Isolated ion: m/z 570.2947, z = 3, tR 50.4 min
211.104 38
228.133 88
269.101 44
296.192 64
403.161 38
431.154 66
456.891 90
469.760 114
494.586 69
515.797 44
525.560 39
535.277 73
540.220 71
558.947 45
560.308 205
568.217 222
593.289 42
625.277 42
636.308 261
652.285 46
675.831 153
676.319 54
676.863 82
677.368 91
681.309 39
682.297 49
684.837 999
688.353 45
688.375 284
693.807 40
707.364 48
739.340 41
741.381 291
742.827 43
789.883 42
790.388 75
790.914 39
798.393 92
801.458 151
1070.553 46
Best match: LNLPSDMHIQGLQSR [0.99]
Mods: none
Elemental formula: C72H121N23O23S
Monoisotopic mass: 1707.8726 Da
Explained intensity: 76%
Backbone bonds with an ion: 9 of 14
Protein match: Carbonic anhydrase 12 (CA12, O43570)
Residues: 98-112
Species: Homo sapiens
Observed mass: 1707.862 Da
Residues the ladder does not order: S5-D6, G11-R15
Fragment matches: 684.837 is y12++ | 741.381 is y13++ | 688.375 is y6 | 636.308 is y11++ | 568.217 is PSDMH internal | 560.308 is y5 | 675.831 is y12-H2O++ | 801.458 is y7 | 469.760 is y8++ | 798.393 is y14++ | 456.891 is y12+++ | 228.133 is b2 | 790.388 is y14-NH3++ isotope | 535.277 is y9++ | 494.586 is y13+++ | 431.154 is PSDM internal | 676.319 is y12-NH3++ | 789.883 is y14-NH3++ | 211.104 is b2-NH3

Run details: The sample material stems from Homo sapiens. Recorded for this sample: material: esophagogastric junction tissue. The proteins had been digested by trypsin. MS used: autoflex.